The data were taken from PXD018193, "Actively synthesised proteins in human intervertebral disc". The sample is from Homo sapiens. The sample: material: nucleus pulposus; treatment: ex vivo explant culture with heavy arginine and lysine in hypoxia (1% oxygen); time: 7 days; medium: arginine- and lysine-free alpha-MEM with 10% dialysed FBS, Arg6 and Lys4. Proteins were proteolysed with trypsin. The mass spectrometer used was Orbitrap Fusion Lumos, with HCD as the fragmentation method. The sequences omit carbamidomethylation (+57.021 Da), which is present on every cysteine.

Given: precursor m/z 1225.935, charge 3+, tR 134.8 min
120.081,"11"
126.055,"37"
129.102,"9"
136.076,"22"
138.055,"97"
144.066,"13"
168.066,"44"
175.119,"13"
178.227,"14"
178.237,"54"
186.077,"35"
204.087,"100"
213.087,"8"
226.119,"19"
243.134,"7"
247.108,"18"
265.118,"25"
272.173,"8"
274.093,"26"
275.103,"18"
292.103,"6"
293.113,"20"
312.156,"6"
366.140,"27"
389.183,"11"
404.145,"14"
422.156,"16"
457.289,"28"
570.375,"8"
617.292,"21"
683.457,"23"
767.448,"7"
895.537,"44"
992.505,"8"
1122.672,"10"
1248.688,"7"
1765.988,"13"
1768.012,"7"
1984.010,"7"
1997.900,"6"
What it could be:
#1 EYELSEEGDEPQYLDLPSTATSVNIPDLLPGRK (90%)
Formula: C161H251N39O59
Calculated mass: 3674.7839 Da
Share of listed intensity explained: 33%
Bonds covered: 8 of 32
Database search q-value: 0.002
Species: Homo sapiens
Neutral mass: 3674.783 Da
Specificity: one end was not made by the enzyme
Labelled peaks: 129.102 = y1-H2O, 136.076 = Y immonium, 265.118 = a2, 275.103 = b2-H2O, 293.113 = b2, 389.183 = PQY internal, 404.145 = b3-H2O, 422.156 = b3, 457.289 = y4, 570.375 = y5, 617.292 = PQYLD internal, 683.457 = y6, 895.537 = y8, 1122.672 = y10, 1765.988 = y17